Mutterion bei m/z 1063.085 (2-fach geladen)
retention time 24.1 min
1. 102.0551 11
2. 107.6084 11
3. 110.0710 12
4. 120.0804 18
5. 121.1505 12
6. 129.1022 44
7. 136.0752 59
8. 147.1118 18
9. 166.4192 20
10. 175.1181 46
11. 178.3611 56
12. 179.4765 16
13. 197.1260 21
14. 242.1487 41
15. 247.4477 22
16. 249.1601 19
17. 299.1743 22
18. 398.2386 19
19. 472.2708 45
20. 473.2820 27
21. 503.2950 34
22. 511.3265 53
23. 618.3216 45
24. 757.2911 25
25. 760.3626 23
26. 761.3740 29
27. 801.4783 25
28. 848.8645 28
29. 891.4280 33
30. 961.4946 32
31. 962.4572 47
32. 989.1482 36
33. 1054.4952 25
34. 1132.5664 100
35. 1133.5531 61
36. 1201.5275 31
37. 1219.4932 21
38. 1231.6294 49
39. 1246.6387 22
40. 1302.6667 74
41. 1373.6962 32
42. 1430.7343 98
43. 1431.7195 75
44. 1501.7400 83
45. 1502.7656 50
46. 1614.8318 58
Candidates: {"GALLGVLAGAAVGLATGDDAKER": 0.99}
Mods: none
Molecular formula: C91H157N27O31
Calculated monoisotopic mass: 2124.1539 Da
Bond coverage: 13 of 22
Organism: Vibrio cholerae
Stretches of unproven order: G1-L3, L4-V6, G13-L14, T16-D18, A20-E22
Labelled peaks: E immonium (102.0551); y1 (175.1181); b3 (242.1487); internal-GAAV (299.1743); y4 (503.2950); b6 (511.3265); y5 (618.3216); y8 (891.4280); y9 (962.4572); y11 (1132.5664); y12 (1231.6294); y13 (1302.6667); y14 (1373.6962); y15 (1430.7343); y16 (1501.7400); y17 (1614.8318)

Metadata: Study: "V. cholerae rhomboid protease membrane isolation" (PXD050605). The origin of the sample is Vibrio cholerae O1 biovar El Tor str. N16961. Recorded for this sample: strain: N16961; material: membrane fraction; fraction: gel band 10. Enzyme used for proteolysis: trypsin. MS/MS acquired on Orbitrap Fusion Lumos.